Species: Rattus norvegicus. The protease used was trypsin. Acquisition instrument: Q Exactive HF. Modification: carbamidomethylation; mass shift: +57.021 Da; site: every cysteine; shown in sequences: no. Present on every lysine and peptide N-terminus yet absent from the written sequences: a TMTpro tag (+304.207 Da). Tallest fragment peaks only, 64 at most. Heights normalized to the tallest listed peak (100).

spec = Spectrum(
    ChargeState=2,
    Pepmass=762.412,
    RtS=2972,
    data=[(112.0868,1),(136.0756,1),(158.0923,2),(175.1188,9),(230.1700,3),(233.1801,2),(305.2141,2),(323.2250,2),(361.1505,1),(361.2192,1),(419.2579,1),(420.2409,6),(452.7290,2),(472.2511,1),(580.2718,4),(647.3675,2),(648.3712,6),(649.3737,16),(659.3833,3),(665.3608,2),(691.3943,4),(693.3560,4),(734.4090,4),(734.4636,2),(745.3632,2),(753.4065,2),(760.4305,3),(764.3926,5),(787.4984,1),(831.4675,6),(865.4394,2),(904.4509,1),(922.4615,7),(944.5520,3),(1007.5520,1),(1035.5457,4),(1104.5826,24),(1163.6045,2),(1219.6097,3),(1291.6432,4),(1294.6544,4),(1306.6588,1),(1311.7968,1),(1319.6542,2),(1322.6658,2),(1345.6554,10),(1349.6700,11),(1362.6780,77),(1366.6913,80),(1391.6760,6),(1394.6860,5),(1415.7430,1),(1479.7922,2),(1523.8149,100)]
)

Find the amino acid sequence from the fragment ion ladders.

Converting the precursor at m/z 762.412 (2+) to neutral mass gives 1522.809 Da.

The y ions, taken from the C-terminus, build up from water plus a proton (19.018):
y1 175.1188: +156.1010 = R
y3 361.2192: +186.1004 = maybe S + V; order not shown
y ion 659.3833: +298.1641 = a gap (residues unknown)
y ion 760.4305: +101.0472 = T
y ion 831.4675: +71.0370 = A
y ion 944.5520: +113.0845 = L/I
y ion 1104.5826: +160.0306 = C(+57.02)
What remains between the final y ion and the whole peptide (MH+)? 419.23 = D with the terminal +304.21

From a start of one proton (1.007), the b ions read from the N-terminal end:
b1 420.2409: +419.2336 = D with the terminal +304.21
b2 580.2718: +160.0309 = C(+57.02)
b3 693.3560: +113.0842 = L/I
b4 764.3926: +71.0366 = A
b5 865.4394: +101.0468 = T
b6 922.4615: +57.0221 = G
b7 1035.5457: +113.0842 = L/I
b8 1163.6045: +128.0588 = Q
Subtracting water and the last b ion from MH+: 342.20 = a gap (residues unknown)

Together the steps give DCLATGLQ<186.1004>R, with each open stretch written as its mass. Read L as L or I.

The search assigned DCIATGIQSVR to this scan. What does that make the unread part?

186.1004 = SV (calculated 186.100)
The peptide's calculated mass is 1522.810 Da.

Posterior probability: 99%
Marked peaks:
112.0868  imm R-NH3
158.0923  y1-NH3
175.1188  y1
305.2141  intact tag
361.2192  y3
420.2409  b1
472.2511  y4-NH3
580.2718  b2
659.3833  y6
665.3608  a3
693.3560  b3
753.4065  parent-H2O(2+)
760.4305  y7
764.3926  b4
831.4675  y8
865.4394  b5
904.4509  b6-H2O
922.4615  b6
944.5520  y9
1007.5520  a7
1035.5457  b7
1104.5826  y10
1163.6045  b8
1523.8149  parent